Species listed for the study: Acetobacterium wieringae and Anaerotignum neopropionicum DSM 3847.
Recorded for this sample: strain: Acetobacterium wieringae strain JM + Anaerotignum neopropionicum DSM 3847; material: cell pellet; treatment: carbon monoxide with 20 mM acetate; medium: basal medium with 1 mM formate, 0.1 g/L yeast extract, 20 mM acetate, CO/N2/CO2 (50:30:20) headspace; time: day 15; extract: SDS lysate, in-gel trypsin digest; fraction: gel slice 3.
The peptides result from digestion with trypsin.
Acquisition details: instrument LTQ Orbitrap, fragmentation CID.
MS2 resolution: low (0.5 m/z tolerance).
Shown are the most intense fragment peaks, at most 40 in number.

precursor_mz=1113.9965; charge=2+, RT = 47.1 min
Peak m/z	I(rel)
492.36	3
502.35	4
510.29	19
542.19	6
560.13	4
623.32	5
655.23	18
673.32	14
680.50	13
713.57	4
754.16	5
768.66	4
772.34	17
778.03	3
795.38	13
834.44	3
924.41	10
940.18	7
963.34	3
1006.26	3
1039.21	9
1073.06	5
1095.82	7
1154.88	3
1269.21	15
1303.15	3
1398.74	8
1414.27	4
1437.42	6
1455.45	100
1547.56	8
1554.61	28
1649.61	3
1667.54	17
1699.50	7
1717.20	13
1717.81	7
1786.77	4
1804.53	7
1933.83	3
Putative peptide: SIMDILVGEDDDEDGLSEM[+15.9949]K
Estimated probability: 0.90
Modified residues: oxidation on M19
Formula: C90H147N21O40S2
Calculated mass: 2225.9556 Da
Precursor mass error: +10.3 ppm
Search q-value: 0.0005
Source protein: Chemotaxis protein CheC (FXB42_08685, A0A5D0WQB3)
Ion assignments:
ion	m/z
y4-18	492.36
y4	510.29
b5-18	542.19
b5	560.13
y5	623.32
b6-18	655.23
b6	673.32
y6	680.50
b7	772.34
y14^2	778.03
y7	795.38
y15^2	834.44
y8	924.41
y9	1039.21
y11	1269.21
y13-18	1437.42
y13	1455.45
b14	1547.56
y14	1554.61
y15-18	1649.61
y15	1667.54
b16-18	1699.50
b16	1717.81
b17-18	1786.77
b17	1804.53
b18	1933.83